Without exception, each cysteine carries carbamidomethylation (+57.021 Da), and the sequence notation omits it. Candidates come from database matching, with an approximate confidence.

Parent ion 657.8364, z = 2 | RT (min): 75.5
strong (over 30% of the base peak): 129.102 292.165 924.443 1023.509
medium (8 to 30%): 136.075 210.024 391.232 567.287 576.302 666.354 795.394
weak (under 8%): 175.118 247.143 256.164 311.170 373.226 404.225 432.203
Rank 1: YKVEEVYATGR
Confidence: very high, 99%
PTMs: none
Monoisotopic mass: 1313.6616 Da
Bond coverage: 8 of 10
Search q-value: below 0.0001
From protein: Uncharacterized protein (PP_3703, Q88GL8)
Species: Pseudomonas putida
Residues the ladder does not order: A8-G10
Interpreted peaks: 136.075 [immonium Y], 175.118 [y1], 292.165 [b2], 373.226 [b3-18], 391.232 [b3], 404.225 [y4], 567.287 [y5], 576.302 [y10^2], 666.354 [y6], 795.394 [y7], 924.443 [y8], 1023.509 [y9]

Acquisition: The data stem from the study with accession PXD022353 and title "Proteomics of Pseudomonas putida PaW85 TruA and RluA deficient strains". The biological source of the sample is Pseudomonas putida KT2440. Experimental condition: strain: PaW85 (KT2440 isogenic); material: whole cells; genotype: wild type; medium: M9 glucose + casamino acids; time: mid-log phase. Proteins were digested with trypsin. The instrument used was LTQ Orbitrap XL.